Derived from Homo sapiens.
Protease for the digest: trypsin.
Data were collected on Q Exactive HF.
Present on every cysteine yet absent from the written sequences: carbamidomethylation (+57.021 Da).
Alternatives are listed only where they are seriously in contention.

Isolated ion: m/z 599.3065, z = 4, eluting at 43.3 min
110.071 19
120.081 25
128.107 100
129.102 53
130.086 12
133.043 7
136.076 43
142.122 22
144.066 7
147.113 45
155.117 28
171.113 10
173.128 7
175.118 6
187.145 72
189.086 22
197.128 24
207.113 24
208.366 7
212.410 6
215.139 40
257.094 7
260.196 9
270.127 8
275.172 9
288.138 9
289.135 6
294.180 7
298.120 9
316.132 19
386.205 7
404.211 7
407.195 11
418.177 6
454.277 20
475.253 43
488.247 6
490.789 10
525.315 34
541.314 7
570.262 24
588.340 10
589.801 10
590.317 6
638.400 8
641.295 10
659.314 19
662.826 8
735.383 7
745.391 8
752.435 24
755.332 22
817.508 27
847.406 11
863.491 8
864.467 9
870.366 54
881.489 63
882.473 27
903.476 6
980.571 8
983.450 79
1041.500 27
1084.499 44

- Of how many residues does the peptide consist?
  Length: 23 residues.

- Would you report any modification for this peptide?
  No, nothing to report.

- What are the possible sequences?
  * CKEIGAIAQVHAENGDLIAEGAK	99%

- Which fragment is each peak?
  Imm-H 110.071
y1-H2O 129.102
y1-NH3 130.086
a1 133.043
y1 147.113
y3 275.172
b2 289.135
y4-H2O 386.205
y4 404.211
b3 418.177
y5 475.253
b5-H2O 570.262
y6 588.340
b6-H2O 641.295
b6 659.314
y13^2+ 662.826
y22^3+ 745.391
b16^2+ 847.406

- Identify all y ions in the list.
  y1, y3, y4, y5, y6, y13 and y22.

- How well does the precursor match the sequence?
  The calculated m/z comes out at 599.3075, for an error of -1.7 ppm.

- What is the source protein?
  Dihydropyrimidinase (DPYS, Q14117), residues 182 to 204.

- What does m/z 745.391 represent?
  The ion observed at m/z 745.391 is y22^3+. It represents the last 22 residues (KEIGAIAQVHAENGDLIAEGAK), charge 3+.